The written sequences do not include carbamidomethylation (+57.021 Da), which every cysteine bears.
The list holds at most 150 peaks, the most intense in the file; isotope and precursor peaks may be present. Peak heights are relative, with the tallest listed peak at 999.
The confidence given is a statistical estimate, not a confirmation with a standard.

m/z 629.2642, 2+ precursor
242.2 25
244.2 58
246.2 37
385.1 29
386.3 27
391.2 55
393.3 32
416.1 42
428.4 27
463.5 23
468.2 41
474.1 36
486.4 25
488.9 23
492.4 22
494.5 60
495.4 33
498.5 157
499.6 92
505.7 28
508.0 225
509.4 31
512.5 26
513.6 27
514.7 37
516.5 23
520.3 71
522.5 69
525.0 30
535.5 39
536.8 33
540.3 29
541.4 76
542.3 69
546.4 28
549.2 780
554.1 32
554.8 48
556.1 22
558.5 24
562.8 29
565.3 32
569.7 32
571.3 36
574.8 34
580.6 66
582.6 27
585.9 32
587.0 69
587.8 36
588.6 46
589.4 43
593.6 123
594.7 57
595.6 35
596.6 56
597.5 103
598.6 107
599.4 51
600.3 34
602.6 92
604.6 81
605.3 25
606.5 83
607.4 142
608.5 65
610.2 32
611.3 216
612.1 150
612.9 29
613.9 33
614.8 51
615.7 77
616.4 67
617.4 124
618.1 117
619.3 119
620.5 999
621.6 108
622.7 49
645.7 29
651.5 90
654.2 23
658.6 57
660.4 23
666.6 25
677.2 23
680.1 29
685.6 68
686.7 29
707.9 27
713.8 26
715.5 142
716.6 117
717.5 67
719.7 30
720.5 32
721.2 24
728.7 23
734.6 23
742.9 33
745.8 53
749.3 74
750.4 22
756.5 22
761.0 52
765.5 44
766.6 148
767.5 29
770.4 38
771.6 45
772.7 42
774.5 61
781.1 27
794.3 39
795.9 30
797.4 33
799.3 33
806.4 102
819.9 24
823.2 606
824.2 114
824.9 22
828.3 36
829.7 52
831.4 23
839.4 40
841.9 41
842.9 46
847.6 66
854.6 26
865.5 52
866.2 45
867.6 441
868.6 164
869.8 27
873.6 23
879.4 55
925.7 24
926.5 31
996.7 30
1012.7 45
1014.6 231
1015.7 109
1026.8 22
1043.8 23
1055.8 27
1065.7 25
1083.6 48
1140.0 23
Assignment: GWM[Oxidation]TDEEFAR
Reliability: 99%
Modifications: oxidation on M3 | Elemental formula: C54H76N14O19S | Calculated monoisotopic mass: 1256.5132 Da | Mass error: +0.5 ppm | Measured neutral mass: 1256.514 Da | Order not fixed by the main ion series: G1-W2, F8-A9
Identified fragments: y3 393.3, y4 522.5, y5 651.5, y6 766.6, y7 867.6, y8 1014.6, y8^2 508.0, b2 244.2, b3 391.2, b4 492.4, b5 607.4, b7 865.5, b9 1083.6, prec-18^2 620.5, b5 13C 608.5, y6 13C 767.5, y7 13C 868.6, y8 13C 1015.7

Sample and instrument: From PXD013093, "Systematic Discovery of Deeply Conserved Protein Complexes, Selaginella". Source species: Selaginella moellendorffii. Sample details: run type: fraction series; material: green tissue; extract: native protein extract, size exclusion chromatography; fraction: SEC fraction 30. Digest: trypsin. The instrument in this experiment was Orbitrap Fusion Lumos. Fragment masses are of low resolution, good to about 0.5 m/z.